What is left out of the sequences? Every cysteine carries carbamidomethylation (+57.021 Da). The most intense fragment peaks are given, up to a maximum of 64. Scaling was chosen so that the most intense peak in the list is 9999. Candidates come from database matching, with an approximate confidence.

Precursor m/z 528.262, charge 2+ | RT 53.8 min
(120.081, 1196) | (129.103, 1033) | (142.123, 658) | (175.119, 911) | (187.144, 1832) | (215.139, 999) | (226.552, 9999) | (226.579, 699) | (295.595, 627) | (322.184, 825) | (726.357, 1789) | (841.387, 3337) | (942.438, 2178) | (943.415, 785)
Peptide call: LTDQFEFR
Probability: 99%
Share of listed intensity explained: 49%; Backbone bonds with an ion: 5 of 7; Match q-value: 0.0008; Residues whose order the peaks leave open: Q4-E6
What each peak is: 120.08 imm(F), 175.12 y1, 187.14 a2, 215.14 b2, 322.18 y2, 726.36 y5, 841.39 y6, 942.44 y7

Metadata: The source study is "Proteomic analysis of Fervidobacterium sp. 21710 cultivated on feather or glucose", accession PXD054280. Sample details: organism: Fervidobacterium sp; strain: DSM 21710; genome: CP126500. Digestion: trypsin. The peptides were measured on Orbitrap Exploris 480.